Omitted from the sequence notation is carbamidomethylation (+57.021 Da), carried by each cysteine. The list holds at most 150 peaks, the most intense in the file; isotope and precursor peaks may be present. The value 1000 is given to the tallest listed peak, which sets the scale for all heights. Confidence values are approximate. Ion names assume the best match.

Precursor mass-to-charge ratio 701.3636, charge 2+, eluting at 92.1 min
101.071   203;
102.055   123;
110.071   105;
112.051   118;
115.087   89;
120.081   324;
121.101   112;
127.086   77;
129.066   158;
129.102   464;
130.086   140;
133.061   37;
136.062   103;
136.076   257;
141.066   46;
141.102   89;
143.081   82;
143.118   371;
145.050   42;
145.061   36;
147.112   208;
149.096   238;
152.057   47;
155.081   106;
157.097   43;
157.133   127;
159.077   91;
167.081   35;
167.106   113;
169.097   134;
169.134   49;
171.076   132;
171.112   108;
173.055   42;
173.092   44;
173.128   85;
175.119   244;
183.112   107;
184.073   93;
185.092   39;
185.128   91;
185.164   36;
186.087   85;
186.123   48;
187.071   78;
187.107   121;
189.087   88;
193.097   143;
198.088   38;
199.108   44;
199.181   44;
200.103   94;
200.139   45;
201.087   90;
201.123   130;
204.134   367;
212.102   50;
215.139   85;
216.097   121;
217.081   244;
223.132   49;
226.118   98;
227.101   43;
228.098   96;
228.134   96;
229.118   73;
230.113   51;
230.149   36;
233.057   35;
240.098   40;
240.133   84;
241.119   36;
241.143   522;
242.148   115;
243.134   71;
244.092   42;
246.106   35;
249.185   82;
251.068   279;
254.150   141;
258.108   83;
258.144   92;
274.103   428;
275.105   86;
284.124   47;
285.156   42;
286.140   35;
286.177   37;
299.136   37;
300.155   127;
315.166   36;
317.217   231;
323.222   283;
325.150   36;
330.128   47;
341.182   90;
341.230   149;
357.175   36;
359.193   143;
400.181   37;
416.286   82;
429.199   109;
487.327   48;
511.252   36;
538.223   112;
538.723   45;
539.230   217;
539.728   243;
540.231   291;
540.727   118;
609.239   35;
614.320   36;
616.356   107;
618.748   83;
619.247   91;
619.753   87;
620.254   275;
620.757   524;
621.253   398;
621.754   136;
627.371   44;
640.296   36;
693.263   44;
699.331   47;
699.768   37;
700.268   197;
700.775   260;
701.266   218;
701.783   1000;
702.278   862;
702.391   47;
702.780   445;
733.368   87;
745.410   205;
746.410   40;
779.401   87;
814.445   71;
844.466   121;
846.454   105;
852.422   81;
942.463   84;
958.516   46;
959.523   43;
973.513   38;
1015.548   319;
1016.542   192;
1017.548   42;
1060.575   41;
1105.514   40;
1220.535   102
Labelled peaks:
147.112: y1 +K
204.134: y2 +G
317.217: y3 +I
416.286: y4 +V
487.327: y5 +A
616.356: y6 +E
745.410: y7 +E
844.466: y8 +V
958.516: y9 +N
1015.548: y10 +G
217.081: b2 +TD
274.103: b3 +G
129.102: y1-H2O
130.086: y1-NH3
186.123: y2-H2O
187.107: y2-NH3
540.231: b6-H2O
640.296: b7-NH3
189.087: a2
246.106: a3
228.134: internal GLG
285.156: internal LGN
286.140: internal DGL
300.155: internal EAV
330.128: internal EEA
400.181: internal GNVE
429.199: internal VEEA
102.055: immonium E
275.105: b3 isotope
746.410: y7 isotope
959.523: y9 isotope
1016.542: y10 isotope
1017.548: y10 2nd isotope
Candidate: TDGLGNVEEAVIGK
Assignment confidence: 0.99
Intensity explained: 24%
Precursor neutral mass: 1400.713 Da

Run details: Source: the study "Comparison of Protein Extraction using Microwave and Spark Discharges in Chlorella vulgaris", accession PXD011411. Organism of origin: Chlorella vulgaris. The sample: material: whole cells; treatment: spark discharge; extract: pellet; time: directly processed. Proteolysis was carried out with trypsin. Spectra were recorded on Q Exactive using HCD fragmentation.